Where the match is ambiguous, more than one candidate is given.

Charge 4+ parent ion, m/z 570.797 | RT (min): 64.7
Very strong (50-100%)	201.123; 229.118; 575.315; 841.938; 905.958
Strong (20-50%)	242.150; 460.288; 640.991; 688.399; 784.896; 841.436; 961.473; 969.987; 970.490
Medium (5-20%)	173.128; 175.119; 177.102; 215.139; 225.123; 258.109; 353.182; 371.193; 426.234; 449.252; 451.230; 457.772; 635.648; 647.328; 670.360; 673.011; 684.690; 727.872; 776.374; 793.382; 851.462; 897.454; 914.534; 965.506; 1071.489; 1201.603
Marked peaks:
175.119  y1 +R
460.288  y3 +K(+58.01)V
575.315  y4 +D
688.399  y5 +I
851.462  y6 +Y
426.234  y6^2+
965.506  y7 +N
670.360  y10^2+ +RFA
727.872  y11^2+ +D
784.896  y12^2+ +N
841.436  y13^2+ +L
905.958  y14^2+ +E
969.987  y15^2+ +Q
684.690  y16^3+ +L
229.118  b2 +VE
776.374  y12-17^2+
961.473  y15-17^2+
201.123  a2
242.150  internal-LQ
258.109  internal-QE
353.182  internal-ELQ-18
371.193  internal-ELQ
841.938  y13^2+ M+1
970.490  y15^2+ M+1
Candidate: VELQELNDRFANYIDK(+58.01)VR
Probability: 75%

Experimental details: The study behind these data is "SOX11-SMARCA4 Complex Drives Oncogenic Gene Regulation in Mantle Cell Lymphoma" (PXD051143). The sample originates from Homo sapiens. Experimental condition: strain: JVM2; material: nuclear protein extract; genotype: BioID2 only (control); treatment: doxycycline 0.1 ug/mL and biotin 50 uM; time: 24 h; extract: streptavidin pull-down of biotinylated proteins. Cleavage enzyme: trypsin. Mass spectrometer: Orbitrap Fusion Lumos. Fragmentation method: HCD.